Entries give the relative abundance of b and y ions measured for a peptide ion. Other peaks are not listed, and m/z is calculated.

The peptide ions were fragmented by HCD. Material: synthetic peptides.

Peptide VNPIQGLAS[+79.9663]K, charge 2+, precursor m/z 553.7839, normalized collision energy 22
Peak: 147.113 / 30 <y1> | Peak: 214.119 / 609 <b2> | Peak: 311.171 / 30 <b3> | Peak: 424.255 / 40 <b4> | Peak: 447.228 / 899 <y8++>
Peak: 504.250 / 140 <y9++> | Peak: 552.314 / 30 <b5> | Peak: 555.254 / 110 <y5> | Peak: 683.312 / 40 <y6> | Peak: 793.457 / 10 <b8>
Peak: 893.449 / 999 <y8> | Peak: 960.455 / 10 <b9> | Peak: 1007.492 / 20 <y9>

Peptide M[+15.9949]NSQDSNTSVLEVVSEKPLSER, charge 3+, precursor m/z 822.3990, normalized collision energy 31
Peak: 175.119 / 222 <y1> | Peak: 262.086 / 793 <b2> | Peak: 304.162 / 63 <y2> | Peak: 349.118 / 317 <b3> | Peak: 391.194 / 79 <y3>
Peak: 473.254 / 111 <y8++> | Peak: 477.176 / 63 <b4> | Peak: 522.788 / 174 <y9++> | Peak: 572.322 / 174 <y10++> | Peak: 592.203 / 79 <b5>
Peak: 601.330 / 967 <y5> | Peak: 636.843 / 63 <y11++> | Peak: 693.385 / 222 <y12++> | Peak: 729.425 / 412 <y6> | Peak: 742.920 / 127 <y13++>
Peak: 786.436 / 190 <y14++> | Peak: 836.959 / 238 <y15++> | Peak: 858.468 / 476 <y7> | Peak: 893.981 / 159 <y16++> | Peak: 937.497 / 317 <y17++>
Peak: 945.500 / 999 <y8> | Peak: 995.010 / 380 <y18++> | Peak: 1044.568 / 824 <y9> | Peak: 1059.040 / 222 <y19++> | Peak: 1080.426 / 48 <b10>
Peak: 1102.556 / 270 <y20++> | Peak: 1143.637 / 491 <y10> | Peak: 1159.577 / 63 <y21++> | Peak: 1272.679 / 523 <y11> | Peak: 1385.763 / 507 <y12>
Peak: 1571.864 / 111 <y14>

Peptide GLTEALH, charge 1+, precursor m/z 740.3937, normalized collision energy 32
Peak: 156.077 / 999 <y1> | Peak: 171.113 / 40 <b2> | Peak: 269.161 / 450 <y2> | Peak: 272.160 / 110 <b3> | Peak: 340.198 / 220 <y3>
Peak: 401.203 / 100 <b4> | Peak: 469.241 / 90 <y4> | Peak: 472.240 / 350 <b5> | Peak: 570.288 / 90 <y5> | Peak: 585.324 / 90 <b6>

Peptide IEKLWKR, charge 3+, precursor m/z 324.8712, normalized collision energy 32
Peak: 175.119 / 999 <y1> | Peak: 303.214 / 290 <y2> | Peak: 365.740 / 80 <y5++> | Peak: 371.229 / 70 <b3> | Peak: 489.293 / 639 <y3>
Peak: 602.377 / 739 <y4> | Peak: 730.472 / 40 <y5>

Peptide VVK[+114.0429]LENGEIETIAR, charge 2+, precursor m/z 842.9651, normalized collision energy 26
Peak: 175.119 / 60 <y1> | Peak: 199.144 / 60 <b2> | Peak: 246.156 / 130 <y2> | Peak: 359.240 / 50 <y3> | Peak: 441.282 / 310 <b3>
Peak: 460.288 / 110 <y4> | Peak: 554.366 / 160 <b4> | Peak: 589.330 / 140 <y5> | Peak: 683.409 / 110 <b5> | Peak: 702.414 / 100 <y6>
Peak: 743.897 / 999 <y12++> | Peak: 793.431 / 170 <y13++> | Peak: 797.452 / 40 <b6> | Peak: 831.457 / 80 <y7> | Peak: 854.473 / 30 <b7>
Peak: 888.479 / 330 <y8> | Peak: 1002.521 / 390 <y9> | Peak: 1096.600 / 30 <b9> | Peak: 1131.564 / 679 <y10> | Peak: 1244.648 / 759 <y11>
Peak: 1486.786 / 90 <y12>

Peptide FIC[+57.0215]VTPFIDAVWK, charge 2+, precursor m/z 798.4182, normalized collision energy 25
Peak: 147.113 / 20 <y1> | Peak: 261.160 / 280 <b2> | Peak: 333.192 / 100 <y2> | Peak: 421.190 / 629 <b3> | Peak: 432.261 / 20 <y3>
Peak: 488.269 / 30 <y8++> | Peak: 503.298 / 50 <y4> | Peak: 520.259 / 170 <b4> | Peak: 538.792 / 70 <y9++> | Peak: 618.325 / 60 <y5>
Peak: 621.307 / 230 <b5> | Peak: 668.342 / 350 <y11++> | Peak: 718.359 / 10 <b6> | Peak: 724.884 / 20 <y12++> | Peak: 731.409 / 30 <y6>
Peak: 878.477 / 20 <y7> | Peak: 975.530 / 999 <y8> | Peak: 1076.578 / 679 <y9> | Peak: 1175.646 / 270 <y10> | Peak: 1263.644 / 10 <b11>
Peak: 1335.677 / 330 <y11>

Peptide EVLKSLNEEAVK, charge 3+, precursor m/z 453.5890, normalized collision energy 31
Peak: 147.113 / 999 <y1> | Peak: 159.113 / 120 <y3++> | Peak: 229.118 / 100 <b2> | Peak: 246.181 / 290 <y2> | Peak: 317.218 / 450 <y3>
Peak: 342.202 / 40 <b3> | Peak: 345.177 / 30 <y6++> | Peak: 446.261 / 360 <y4> | Peak: 457.253 / 50 <b8++> | Peak: 509.282 / 500 <y9++>
Peak: 565.824 / 340 <y10++> | Peak: 575.304 / 430 <y5> | Peak: 615.359 / 50 <y11++> | Peak: 689.346 / 370 <y6> | Peak: 802.430 / 60 <y7>
Peak: 889.463 / 370 <y8>

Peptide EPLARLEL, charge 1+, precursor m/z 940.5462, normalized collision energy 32
Peak: 227.103 / 10 <b2> | Peak: 340.187 / 20 <b3> | Peak: 374.229 / 10 <y3> | Peak: 411.224 / 30 <b4> | Peak: 530.330 / 40 <y4>
Peak: 567.325 / 110 <b5> | Peak: 601.367 / 40 <y5> | Peak: 680.409 / 70 <b6> | Peak: 714.451 / 30 <y6> | Peak: 809.452 / 220 <b7>
Peak: 811.504 / 999 <y7>

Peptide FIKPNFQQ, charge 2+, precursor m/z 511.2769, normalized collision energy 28
Peak: 147.076 / 589 <y1> | Peak: 261.160 / 260 <b2> | Peak: 275.135 / 70 <y2> | Peak: 374.213 / 70 <b6++> | Peak: 389.255 / 40 <b3>
Peak: 422.203 / 40 <y3> | Peak: 438.242 / 80 <b7++> | Peak: 600.350 / 150 <b5> | Peak: 633.299 / 280 <y5> | Peak: 747.419 / 260 <b6>
Peak: 761.394 / 999 <y6> | Peak: 874.478 / 120 <y7> | Peak: 875.477 / 260 <b7>

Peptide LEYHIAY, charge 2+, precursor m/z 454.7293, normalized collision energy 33
Peak: 182.081 / 999 <y1> | Peak: 243.134 / 260 <b2> | Peak: 253.118 / 200 <y2> | Peak: 272.132 / 40 <b4++> | Peak: 328.674 / 40 <b5++>
Peak: 366.202 / 20 <y3> | Peak: 406.197 / 20 <b3> | Peak: 503.261 / 200 <y4> | Peak: 543.256 / 929 <b4> | Peak: 656.340 / 170 <b5>
Peak: 666.325 / 190 <y5> | Peak: 727.377 / 90 <b6> | Peak: 795.367 / 160 <y6>

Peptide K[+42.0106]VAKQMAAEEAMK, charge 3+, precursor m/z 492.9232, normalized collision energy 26
Peak: 147.113 / 190 <y1> | Peak: 270.181 / 190 <b2> | Peak: 278.153 / 80 <y2> | Peak: 299.190 / 90 <b5++> | Peak: 339.660 / 60 <y6++>
Peak: 341.218 / 80 <b3> | Peak: 349.190 / 100 <y3> | Peak: 364.710 / 120 <b6++> | Peak: 375.179 / 40 <y7++> | Peak: 400.228 / 230 <b7++>
Peak: 435.747 / 80 <b8++> | Peak: 440.699 / 30 <y8++> | Peak: 469.313 / 160 <b4> | Peak: 478.233 / 170 <y4> | Peak: 500.268 / 80 <b9++>
Peak: 564.790 / 90 <b10++> | Peak: 568.776 / 100 <y10++> | Peak: 597.372 / 370 <b5> | Peak: 600.308 / 30 <b11++> | Peak: 604.294 / 589 <y11++>
Peak: 607.276 / 350 <y5> | Peak: 653.828 / 150 <y12++> | Peak: 678.313 / 999 <y6> | Peak: 728.412 / 180 <b6> | Peak: 749.350 / 589 <y7>
Peak: 799.449 / 100 <b7> | Peak: 870.487 / 40 <b8> | Peak: 880.390 / 180 <y8> | Peak: 1008.449 / 80 <y9>

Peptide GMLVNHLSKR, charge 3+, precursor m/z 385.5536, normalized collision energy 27
Peak: 175.119 / 110 <y1> | Peak: 189.069 / 160 <b2> | Peak: 302.153 / 20 <b3> | Peak: 303.214 / 20 <y2> | Peak: 320.698 / 200 <y5++>
Peak: 377.720 / 450 <y6++> | Peak: 383.207 / 20 <b7++> | Peak: 390.246 / 160 <y3> | Peak: 427.254 / 519 <y7++> | Peak: 483.796 / 999 <y8++>
Peak: 503.330 / 190 <y4> | Peak: 549.316 / 10 <y9++> | Peak: 640.389 / 120 <y5> | Peak: 754.432 / 170 <y6> | Peak: 853.500 / 10 <y7>